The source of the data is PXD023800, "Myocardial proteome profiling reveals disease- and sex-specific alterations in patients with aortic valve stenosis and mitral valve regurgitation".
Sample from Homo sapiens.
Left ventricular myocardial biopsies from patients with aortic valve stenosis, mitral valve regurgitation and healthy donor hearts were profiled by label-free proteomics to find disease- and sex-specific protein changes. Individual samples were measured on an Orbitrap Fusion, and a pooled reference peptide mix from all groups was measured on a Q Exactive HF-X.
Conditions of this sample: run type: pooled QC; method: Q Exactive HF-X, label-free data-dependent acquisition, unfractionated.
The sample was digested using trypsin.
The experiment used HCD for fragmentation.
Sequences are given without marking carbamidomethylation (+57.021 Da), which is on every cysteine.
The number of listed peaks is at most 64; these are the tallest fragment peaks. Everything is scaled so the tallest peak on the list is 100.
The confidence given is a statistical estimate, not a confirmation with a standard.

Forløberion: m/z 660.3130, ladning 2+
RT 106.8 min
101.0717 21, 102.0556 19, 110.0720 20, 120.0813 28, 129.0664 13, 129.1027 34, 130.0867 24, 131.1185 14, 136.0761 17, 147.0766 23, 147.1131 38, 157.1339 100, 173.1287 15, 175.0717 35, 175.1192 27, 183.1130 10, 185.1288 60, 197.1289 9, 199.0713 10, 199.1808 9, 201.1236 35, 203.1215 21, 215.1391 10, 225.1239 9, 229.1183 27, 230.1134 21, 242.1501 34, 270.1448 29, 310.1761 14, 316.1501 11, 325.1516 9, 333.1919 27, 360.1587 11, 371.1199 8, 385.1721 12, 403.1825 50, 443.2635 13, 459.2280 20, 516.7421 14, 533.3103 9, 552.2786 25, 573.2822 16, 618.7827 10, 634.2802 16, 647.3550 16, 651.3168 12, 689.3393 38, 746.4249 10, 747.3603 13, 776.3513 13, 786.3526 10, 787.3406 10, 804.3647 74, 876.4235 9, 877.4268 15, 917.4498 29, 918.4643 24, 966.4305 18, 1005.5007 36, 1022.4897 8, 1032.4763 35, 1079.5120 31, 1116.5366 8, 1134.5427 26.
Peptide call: SSLDIDHNQYK (near certain)
Modifications: none; Matched intensity: 43%; Cleavages seen: 8 of 10; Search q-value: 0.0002; Measured neutral mass: 1318.611 Da
Ions assigned:
101.0717 21 [immonium Q], 102.0556 19 [?], 110.0720 20 [immonium H], 120.0813 28 [?], 129.0664 13 [?], 129.1027 34 [y1-H2O], 130.0867 24 [y1-NH3], 131.1185 14 [?], 136.0761 17 [immonium Y], 147.0766 23 [a2], 147.1131 38 [y1], 157.1339 100 [?], 173.1287 15 [?], 175.0717 35 [b2], 175.1192 27 [?], 183.1130 10 [?], 185.1288 60 [?], 197.1289 9 [?], 199.0713 10 [?], 199.1808 9 [?], 201.1236 35 [?], 203.1215 21 [?], 215.1391 10 [?], 225.1239 9 [?], 229.1183 27 [?], 230.1134 21 [?], 242.1501 34 [?], 270.1448 29 [b3-H2O], 310.1761 14 [y2], 316.1501 11 [SLD internal], 325.1516 9 [?], 333.1919 27 [?], 360.1587 11 [?], 371.1199 8 [?], 385.1721 12 [b4-H2O], 403.1825 50 [b4], 443.2635 13 [?], 459.2280 20 [y7(2+)], 516.7421 14 [y8(2+)], 533.3103 9 [?], 552.2786 25 [y4], 573.2822 16 [y9(2+)], 618.7827 10 [?], 634.2802 16 [?], 647.3550 16 [?], 651.3168 12 [precursor-H2O(2+)], 689.3393 38 [y5], 746.4249 10 [?], 747.3603 13 [?], 776.3513 13 [?], 786.3526 10 [y6-H2O], 787.3406 10 [y6-NH3], 804.3647 74 [y6], 876.4235 9 [?], 877.4268 15 [?], 917.4498 29 [y7], 918.4643 24 [?], 966.4305 18 [?], 1005.5007 36 [?], 1022.4897 8 [?], 1032.4763 35 [y8], 1079.5120 31 [?], 1116.5366 8 [?], 1134.5427 26 [?].